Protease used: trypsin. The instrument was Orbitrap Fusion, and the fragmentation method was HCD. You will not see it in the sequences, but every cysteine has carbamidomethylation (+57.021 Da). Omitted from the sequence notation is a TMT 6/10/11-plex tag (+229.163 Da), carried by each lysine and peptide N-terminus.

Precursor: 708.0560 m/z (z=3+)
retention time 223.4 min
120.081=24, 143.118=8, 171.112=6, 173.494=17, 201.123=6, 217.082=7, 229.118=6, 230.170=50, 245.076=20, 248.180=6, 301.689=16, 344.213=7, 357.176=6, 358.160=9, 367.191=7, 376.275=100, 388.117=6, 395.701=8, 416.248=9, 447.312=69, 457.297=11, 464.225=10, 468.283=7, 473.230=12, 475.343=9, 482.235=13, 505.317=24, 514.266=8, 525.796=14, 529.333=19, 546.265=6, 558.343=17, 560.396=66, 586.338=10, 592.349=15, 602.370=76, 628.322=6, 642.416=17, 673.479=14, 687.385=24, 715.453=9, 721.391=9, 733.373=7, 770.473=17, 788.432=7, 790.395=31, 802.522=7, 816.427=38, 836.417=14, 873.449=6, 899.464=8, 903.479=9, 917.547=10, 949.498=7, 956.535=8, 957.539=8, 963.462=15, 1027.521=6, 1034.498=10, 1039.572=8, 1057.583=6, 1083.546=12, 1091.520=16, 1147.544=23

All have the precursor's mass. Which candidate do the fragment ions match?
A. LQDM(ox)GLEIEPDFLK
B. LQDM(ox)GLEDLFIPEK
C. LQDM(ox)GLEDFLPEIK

LQDM(ox)GLEDLFIPEK, listed as B.

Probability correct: 99%
Fragment annotation: y(1) +K (376.275) | y(2) +E (505.317) | y(3) +P (602.370) | y(3)(2+) (301.689) | y(4) +I (715.453) | b(3) +LQD (586.338) | b(4) +M(ox) (733.373) | b(5) +G (790.395) | b(6) +L (903.479) | b(8) +ED (1147.544) | b(8)-CH4SO (1083.546) | a(3) (558.343) | int. LED (358.160) | imm F (120.081) | whole tag (230.170)
Apparently also in the isolation window: NLTEEM(ox)AGLDEIIAK, charge 3, m/z 707.72; its peaks: y(2) (447.312) | b(2) (457.297) | y(3) (560.396) | y(4) (673.479) | b(4) (687.385) | y(5) (802.522) | b(5) (816.427) | y(6) (917.547) | b(6) (963.462) | b(7) (1034.498) | b(8) (1091.520)